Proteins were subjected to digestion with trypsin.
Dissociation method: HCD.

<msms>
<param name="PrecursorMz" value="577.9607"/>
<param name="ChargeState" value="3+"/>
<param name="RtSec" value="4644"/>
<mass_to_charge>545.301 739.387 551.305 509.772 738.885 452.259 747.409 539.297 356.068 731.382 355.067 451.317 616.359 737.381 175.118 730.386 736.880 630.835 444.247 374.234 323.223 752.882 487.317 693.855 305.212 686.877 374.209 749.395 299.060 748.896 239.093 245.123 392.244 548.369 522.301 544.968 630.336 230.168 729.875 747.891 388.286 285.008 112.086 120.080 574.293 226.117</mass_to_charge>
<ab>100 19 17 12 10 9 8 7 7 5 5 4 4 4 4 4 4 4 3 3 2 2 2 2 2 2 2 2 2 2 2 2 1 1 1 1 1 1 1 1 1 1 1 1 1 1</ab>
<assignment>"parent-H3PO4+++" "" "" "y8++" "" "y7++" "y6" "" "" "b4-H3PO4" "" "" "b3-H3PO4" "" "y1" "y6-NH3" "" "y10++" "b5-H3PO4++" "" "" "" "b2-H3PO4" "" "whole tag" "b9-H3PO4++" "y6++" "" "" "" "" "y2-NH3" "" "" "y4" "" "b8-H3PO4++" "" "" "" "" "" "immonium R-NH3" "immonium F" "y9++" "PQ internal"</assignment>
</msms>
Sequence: [+304.2071]-S[+79.9663]LEDRPQFISR, confident, 98%
Calculated monoisotopic mass: 1730.8677 Da
Precursor error: -4.3 ppm
Intensity explained: 62%
Measured neutral mass: 1730.860 Da
Residues whose order the peaks leave open: P6-Q7, F8-S10